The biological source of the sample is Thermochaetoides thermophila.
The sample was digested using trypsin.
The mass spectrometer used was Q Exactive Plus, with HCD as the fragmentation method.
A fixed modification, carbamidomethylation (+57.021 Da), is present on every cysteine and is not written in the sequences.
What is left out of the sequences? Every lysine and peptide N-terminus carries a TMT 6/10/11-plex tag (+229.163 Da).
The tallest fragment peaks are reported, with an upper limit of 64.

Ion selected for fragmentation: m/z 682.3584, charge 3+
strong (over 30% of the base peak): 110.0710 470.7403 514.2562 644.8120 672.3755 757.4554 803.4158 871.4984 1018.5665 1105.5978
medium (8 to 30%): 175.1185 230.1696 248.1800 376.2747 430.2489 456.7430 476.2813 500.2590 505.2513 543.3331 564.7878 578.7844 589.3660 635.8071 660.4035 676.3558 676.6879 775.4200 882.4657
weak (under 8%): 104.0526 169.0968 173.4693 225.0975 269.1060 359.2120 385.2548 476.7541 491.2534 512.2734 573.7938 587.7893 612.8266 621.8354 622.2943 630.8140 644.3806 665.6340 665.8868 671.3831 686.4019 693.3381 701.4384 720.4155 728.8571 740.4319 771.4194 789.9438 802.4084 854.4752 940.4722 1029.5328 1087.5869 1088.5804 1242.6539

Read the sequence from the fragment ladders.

Precursor at m/z 682.3584 and 3+, hence neutral mass 2044.053 Da.

We read the y series from the C-terminus, starting from water plus a proton (19.018):
y1 175.1185: +156.1007 = R
y? 476.2813: +301.1628 = a stretch of undetermined residues
y? 589.3660: +113.0847 = L/I
y? 660.4035: +71.0375 = A
y? 757.4554: +97.0519 = P
y? 871.4984: +114.0430 = N
y? 1018.5665: +147.0681 = F
y? 1105.5978: +87.0313 = S
y? 1242.6539: +137.0561 = H
From the final y ion to the whole peptide (MH+): 802.41 = a stretch of undetermined residues

b series (read from the N-terminus; start 1.007, a proton):
b1 359.2120: +358.2047 = E with the terminal +229.16
b2 430.2489: +71.0369 = A
b3 543.3331: +113.0842 = L/I
b4 672.3755: +129.0424 = E
b5 803.4158: +131.0403 = M
b6 940.4722: +137.0564 = H

Together the steps give EALEMHSFNPAL[gap 301.1628]R, with each open stretch written as its mass. L = Leu or Ile.

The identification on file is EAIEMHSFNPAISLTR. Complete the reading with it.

301.1628 Da is SLT, whose residues add up to 301.164.
The whole peptide comes to 2044.061 Da, against 2044.053 measured.

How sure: near certain
Assignments: imm M 104.0526; imm H 110.0710; PA internal 169.0968; y1 175.1185; HS internal 225.0975; intact tag 230.1696; MH internal 269.1060; b1 359.2120; b2 430.2489; b6 2+ 470.7403; y4 476.2813; b7-H2O 2+ 505.2513; b7 2+ 514.2562; b3 543.3331; b8-H2O 2+ 578.7844; b8 2+ 587.7893; y5 589.3660; y11-H2O 2+ 612.8266; y11 2+ 621.8354; b9-H2O 2+ 635.8071; a4 644.3806; b9 2+ 644.8120; y6 660.4035; b4 672.3755; prec-H2O 3+ 676.3558; prec-NH3 3+ 676.6879; b10 2+ 693.3381; b11 2+ 728.8571; y7-NH3 740.4319; y7 757.4554; a5 775.4200; b5 803.4158; y8-NH3 854.4752; y8 871.4984; b6 940.4722; y9 1018.5665; y10-H2O 1087.5869; y10-NH3 1088.5804; y10 1105.5978; y11 1242.6539